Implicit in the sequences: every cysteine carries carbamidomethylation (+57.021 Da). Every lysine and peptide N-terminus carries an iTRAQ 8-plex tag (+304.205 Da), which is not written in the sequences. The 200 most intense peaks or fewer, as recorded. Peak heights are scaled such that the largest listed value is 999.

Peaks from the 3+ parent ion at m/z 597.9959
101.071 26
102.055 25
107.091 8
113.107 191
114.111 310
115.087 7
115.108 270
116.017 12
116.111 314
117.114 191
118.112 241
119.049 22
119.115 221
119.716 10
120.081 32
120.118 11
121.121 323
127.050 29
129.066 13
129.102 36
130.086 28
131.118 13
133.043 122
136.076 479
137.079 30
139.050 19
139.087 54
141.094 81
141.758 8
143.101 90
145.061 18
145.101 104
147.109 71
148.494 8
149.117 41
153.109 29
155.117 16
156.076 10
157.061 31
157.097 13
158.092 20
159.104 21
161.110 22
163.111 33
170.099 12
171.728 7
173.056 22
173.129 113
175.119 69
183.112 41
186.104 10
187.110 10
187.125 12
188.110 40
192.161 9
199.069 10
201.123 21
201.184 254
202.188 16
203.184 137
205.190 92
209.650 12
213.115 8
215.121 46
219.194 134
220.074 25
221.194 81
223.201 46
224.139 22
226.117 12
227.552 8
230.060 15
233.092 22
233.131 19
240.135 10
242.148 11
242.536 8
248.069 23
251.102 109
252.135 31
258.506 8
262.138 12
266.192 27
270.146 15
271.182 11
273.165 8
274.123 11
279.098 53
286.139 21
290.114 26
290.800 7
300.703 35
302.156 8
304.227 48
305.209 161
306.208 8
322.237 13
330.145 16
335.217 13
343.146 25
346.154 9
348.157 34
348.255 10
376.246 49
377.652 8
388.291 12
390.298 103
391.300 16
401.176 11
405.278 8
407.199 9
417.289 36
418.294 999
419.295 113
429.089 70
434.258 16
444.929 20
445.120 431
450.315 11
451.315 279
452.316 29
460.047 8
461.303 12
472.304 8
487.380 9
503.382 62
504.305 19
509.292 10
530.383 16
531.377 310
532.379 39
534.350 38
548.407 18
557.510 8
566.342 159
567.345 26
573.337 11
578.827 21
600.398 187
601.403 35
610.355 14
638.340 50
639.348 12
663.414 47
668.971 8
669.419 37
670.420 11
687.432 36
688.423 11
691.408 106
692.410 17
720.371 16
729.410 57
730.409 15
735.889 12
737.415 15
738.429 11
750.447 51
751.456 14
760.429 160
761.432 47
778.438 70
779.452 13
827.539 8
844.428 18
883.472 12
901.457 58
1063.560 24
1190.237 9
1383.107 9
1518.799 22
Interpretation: LLCSIGDYDK - high, 99%
Modifications: only the fixed ones; Calculated mass: 1790.9698 Da; Precursor error: -2.2 ppm; Cleavages seen: 9 of 9; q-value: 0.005; Neutral mass: 1790.966 Da; Stretches of unproven order: none
Explained peaks: y1 (451.315); y2 (566.342); y3 (729.410); y4 (844.428); y5 (901.457); b1 (418.294); b2 (531.377); b3 (691.408); b4 (778.438); b7 (1063.560); b4-H2O (760.429); a1 (390.298); a2 (503.382); a3 (663.414); a4 (750.447); internal GD-CO (145.061); internal GD (173.056); internal SI-CO (173.129); internal SI-H2O (183.112); internal SI (201.123); internal CS-CO (220.074); internal CS-H2O (230.060); internal CS (248.069); internal DY-CO (251.102); internal LC (274.123); internal DY (279.098); internal IGD (286.139); C(cam) immonium (133.043); Y immonium (136.076); whole tag (305.209); reporter (113.107); reporter (114.111); reporter (115.108); reporter (116.111); reporter (117.114); reporter (118.112); reporter (119.115); reporter (120.118); reporter (121.121); Y immonium isotope (137.079); whole tag isotope (306.208); a1 isotope (391.300); b1 isotope (419.295); y1 isotope (452.316); b2 isotope (532.379); y2 isotope (567.345); b3 isotope (692.410); y3 isotope (730.409); a4 isotope (751.456); b4-H2O isotope (761.432); b4 isotope (779.452)

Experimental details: The sample was obtained from Rattus rattus. Conditions of this sample: material: INS-1E insulinoma cells; strain: INS-1E. Protein digestion was performed with trypsin. Fragment spectra were generated by HCD and measured on LTQ Orbitrap Velos.